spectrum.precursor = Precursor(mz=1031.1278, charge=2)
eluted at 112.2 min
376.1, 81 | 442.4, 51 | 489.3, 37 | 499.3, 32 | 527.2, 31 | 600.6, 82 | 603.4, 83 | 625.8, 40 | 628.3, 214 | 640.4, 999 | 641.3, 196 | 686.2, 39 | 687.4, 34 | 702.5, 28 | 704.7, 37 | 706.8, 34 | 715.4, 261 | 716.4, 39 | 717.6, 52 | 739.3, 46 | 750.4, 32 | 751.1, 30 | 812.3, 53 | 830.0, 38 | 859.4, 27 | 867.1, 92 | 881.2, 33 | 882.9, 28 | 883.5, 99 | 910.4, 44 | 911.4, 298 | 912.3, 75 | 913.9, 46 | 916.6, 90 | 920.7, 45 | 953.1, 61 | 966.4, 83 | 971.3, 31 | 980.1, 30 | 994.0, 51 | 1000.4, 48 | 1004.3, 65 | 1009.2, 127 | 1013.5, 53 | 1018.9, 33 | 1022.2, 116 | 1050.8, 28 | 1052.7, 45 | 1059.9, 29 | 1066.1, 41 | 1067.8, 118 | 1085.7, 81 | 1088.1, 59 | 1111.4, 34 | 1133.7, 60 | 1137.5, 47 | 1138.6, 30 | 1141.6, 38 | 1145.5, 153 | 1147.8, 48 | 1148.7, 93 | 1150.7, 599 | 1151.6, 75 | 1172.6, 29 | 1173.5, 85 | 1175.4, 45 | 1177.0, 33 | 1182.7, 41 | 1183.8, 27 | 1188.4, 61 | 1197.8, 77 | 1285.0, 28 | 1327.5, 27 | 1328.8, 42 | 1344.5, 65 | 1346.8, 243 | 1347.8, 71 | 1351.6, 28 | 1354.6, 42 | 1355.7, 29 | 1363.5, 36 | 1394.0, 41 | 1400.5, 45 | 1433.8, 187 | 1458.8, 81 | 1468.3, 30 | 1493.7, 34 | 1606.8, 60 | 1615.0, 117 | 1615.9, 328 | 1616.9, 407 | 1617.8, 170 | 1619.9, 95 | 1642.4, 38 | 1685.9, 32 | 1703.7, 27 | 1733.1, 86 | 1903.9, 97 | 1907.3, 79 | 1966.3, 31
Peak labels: y1 at 376.1 | y2 at 489.3 | y3 at 603.4 | y4 at 716.4 | y6 at 916.6 | y8 at 1150.7 | y10 at 1346.8 | y11 at 1433.8 | y13 at 1619.9 | y14 at 1733.1 | y14^2 at 867.1 | b2 at 442.4 | b3 at 499.3 | b4 at 628.3 | b5 at 715.4 | b6 at 812.3 | b7 at 911.4 | b9 at 1145.5 | b12 at 1458.8 | b14 at 1685.9 | y8-NH3 at 1133.7 | y10-H2O at 1328.8 | a7 at 883.5 | parent-H2O^2 at 1022.2 | b7 M+1 at 912.3 | y8 M+1 at 1151.6 | y10 M+1 at 1347.8
Peptide call: (+229.16)-VLGESPVPHTVLNLK(+229.16)
Conf.: confident, 99%
Molecular formula: C89[13C]8H163N21[15N]2O25
Theoretical neutral mass: 2060.2400 Da
Protein: Isoform 6 of Agrin (AGRN, O00468-6)
Location: 1746-1760
Organism: Homo sapiens
Precursor neutral mass: 2060.241 Da

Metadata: Biological source: Homo sapiens. Proteins were subjected to digestion with trypsin. Instrument used: Orbitrap Fusion. Fragmentation used: CID. Expect fragment mass errors of up to 0.5 m/z.